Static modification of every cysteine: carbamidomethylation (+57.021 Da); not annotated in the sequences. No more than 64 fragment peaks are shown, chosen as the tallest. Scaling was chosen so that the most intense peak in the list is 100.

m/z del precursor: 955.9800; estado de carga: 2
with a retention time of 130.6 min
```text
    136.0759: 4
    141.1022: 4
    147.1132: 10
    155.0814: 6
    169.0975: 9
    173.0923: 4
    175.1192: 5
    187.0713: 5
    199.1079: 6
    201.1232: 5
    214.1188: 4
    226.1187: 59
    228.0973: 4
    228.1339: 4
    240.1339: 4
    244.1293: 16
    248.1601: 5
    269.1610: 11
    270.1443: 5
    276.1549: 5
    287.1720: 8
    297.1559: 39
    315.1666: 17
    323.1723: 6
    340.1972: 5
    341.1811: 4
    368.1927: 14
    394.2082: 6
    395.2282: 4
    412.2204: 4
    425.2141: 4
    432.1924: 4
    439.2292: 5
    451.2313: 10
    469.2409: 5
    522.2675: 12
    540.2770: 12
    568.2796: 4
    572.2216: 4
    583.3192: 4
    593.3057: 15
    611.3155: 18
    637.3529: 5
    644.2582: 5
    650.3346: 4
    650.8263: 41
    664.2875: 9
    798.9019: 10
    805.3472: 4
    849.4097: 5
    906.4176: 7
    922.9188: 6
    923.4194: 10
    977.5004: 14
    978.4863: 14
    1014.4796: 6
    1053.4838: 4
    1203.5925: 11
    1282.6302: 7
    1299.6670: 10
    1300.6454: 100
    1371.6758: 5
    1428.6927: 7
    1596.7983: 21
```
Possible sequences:
- ATAAPAGAPPQ(deam)PQDLEFTK, 55%
- ATAAPAGAPPQPQ(deam)DLEFTK, 45%
Localization is not certain.
Assigned peaks, taking the likeliest candidate:
141.1022: int AP-CO
147.1132: y1
155.0814: b2-H2O
169.0975: int AP
173.0923: b2
226.1187: b3-H2O
240.1339: int AAP
244.1293: b3
248.1601: y2
287.1720: a4
297.1559: b4-H2O
315.1666: b4
323.1723: int GAPP
341.1811: int TAAP
394.2082: b5-H2O
395.2282: y3
412.2204: b5
522.2675: b7-H2O
540.2770: b7
583.3192: a8
593.3057: b8-H2O
611.3155: b8
637.3529: y5
650.8263: y11(2+)
798.9019: y15(2+)
977.5004: y8
1014.4796: b12-NH3
1203.5925: y10
1282.6302: y11-H2O
1300.6454: y11
1371.6758: y12
1428.6927: y13
1596.7983: y15

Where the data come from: Material from Homo sapiens was analysed. The sample: material: cord blood-derived erythroid cells; fraction: SCX fraction 1; method: Q Exactive, label-free. Enzyme: trypsin. Dissociation method: HCD.